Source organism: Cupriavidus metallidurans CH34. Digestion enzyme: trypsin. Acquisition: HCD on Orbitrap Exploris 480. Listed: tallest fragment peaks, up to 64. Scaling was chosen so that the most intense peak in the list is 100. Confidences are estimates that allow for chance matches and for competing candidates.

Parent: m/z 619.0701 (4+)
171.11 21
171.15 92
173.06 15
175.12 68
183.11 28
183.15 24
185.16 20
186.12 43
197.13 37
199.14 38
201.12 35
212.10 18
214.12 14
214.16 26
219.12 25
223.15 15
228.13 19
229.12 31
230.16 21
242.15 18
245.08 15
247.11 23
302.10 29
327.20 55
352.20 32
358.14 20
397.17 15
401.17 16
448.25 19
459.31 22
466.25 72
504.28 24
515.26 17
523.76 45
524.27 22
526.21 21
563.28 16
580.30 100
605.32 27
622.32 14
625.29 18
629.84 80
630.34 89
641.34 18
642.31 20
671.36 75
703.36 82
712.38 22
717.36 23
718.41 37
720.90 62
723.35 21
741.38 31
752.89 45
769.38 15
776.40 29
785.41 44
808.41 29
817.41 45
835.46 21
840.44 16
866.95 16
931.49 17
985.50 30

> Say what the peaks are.
175.12 y1 +R; 459.31 y3 +KR; 230.16 y3++; 352.20 y5++ +ED; 931.49 y7 +ID; 466.25 y7++; 523.76 y8++ +D; 580.30 y9++ +L; 629.84 y10++ +V; 703.36 y11++ +M[Oxidation]; 752.89 y12++ +V; 817.41 y13++ +E; 866.95 y14++ +V; 199.14 b2 +VV; 327.20 b3 +Q; 741.38 b7; 840.44 b8 +V; 515.26 y8-NH3++; 671.36 y11-CH4SO++; 720.90 y12-CH4SO++; 785.41 y13-CH4SO++; 808.41 y13-H2O++; 171.15 a2; 171.11 internal LG; 173.06 internal GD; 201.12 internal EV-CO; 214.16 internal QL-CO; 219.12 internal VM[Oxidation]-CO; 228.13 internal VQ; 229.12 internal EV; 242.15 internal QL; 245.08 internal DE; 247.11 internal VM[Oxidation]; 302.10 internal GDE; 401.17 internal GDEV; 630.34 y10++ 13C

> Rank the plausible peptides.
VVQLGDEVEVM[Oxidation]VLDIDEDKRR
Probability correct: 0.99
Not ruled out: none found

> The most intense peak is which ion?
At m/z 580.30: y9++, corresponding to the last 9 residues (LDIDEDKRR), charge 2+.

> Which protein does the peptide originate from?
30S ribosomal protein S1 (rpsA, Q1LQG8), residues 326 to 346.

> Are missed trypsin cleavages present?
2 missed, following K19 and R20.

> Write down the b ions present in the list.
b2, b3, b7 and b8.